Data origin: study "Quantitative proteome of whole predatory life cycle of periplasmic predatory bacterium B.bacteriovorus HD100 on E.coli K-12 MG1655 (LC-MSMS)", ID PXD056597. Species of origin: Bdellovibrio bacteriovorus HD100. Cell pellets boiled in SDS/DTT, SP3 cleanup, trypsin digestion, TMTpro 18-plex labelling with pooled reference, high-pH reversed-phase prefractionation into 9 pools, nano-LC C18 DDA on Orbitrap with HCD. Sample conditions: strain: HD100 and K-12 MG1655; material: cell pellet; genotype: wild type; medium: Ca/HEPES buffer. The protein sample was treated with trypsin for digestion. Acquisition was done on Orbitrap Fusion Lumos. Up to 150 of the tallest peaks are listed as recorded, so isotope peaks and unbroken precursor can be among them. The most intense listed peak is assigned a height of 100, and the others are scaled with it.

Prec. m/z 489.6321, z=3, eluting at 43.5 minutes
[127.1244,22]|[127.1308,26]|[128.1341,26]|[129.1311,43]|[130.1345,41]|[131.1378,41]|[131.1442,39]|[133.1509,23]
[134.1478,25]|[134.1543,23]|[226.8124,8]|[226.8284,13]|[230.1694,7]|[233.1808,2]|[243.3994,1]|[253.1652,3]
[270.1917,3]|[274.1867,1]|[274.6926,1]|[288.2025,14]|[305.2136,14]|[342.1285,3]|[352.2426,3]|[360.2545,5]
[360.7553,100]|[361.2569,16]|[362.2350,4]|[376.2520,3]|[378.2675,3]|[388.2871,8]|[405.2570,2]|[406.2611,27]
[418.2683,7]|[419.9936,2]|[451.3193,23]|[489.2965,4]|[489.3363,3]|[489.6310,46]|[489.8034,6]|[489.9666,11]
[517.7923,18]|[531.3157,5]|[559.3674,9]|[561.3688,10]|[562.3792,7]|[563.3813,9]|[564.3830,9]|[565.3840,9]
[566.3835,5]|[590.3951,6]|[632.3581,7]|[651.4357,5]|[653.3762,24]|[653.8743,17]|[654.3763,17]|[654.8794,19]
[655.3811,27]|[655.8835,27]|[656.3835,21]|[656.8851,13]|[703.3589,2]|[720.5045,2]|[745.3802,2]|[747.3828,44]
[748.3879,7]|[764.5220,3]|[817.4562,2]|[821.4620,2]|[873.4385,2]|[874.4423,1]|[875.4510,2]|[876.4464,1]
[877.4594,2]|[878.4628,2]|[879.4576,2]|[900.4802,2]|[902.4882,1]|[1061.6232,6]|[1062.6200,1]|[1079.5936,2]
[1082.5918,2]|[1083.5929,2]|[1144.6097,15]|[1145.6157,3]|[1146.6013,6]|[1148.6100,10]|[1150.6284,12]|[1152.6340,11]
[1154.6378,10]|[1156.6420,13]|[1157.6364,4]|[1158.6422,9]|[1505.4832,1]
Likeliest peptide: (+304.21)-TPEDLRK(+304.21) (80%)
Annotation:
  360.7553 y3(2+)
  489.6310 precursor(3+)
  747.3828 b4
  129.1311 reporter
  130.1345 reporter
  131.1378 reporter
  131.1442 reporter
  406.2611 b1
  128.1341 reporter
  127.1308 reporter
  134.1478 reporter
  134.1543 reporter
  133.1509 reporter
  451.3193 y1
  127.1244 reporter
  361.2569 y3(2+)+i
  305.2136 cleaved tag
  489.9666 precursor(3+)+i
  632.3581 b3
  748.3879 b4+i
  418.2683 y4(2+)
  1061.6232 y6
  590.3951 y2-17
  531.3157 y6(2+)
  378.2675 a1
  352.2426 y3-17(2+)
  342.1285 PED internal
  720.5045 y3
  1062.6200 y6+i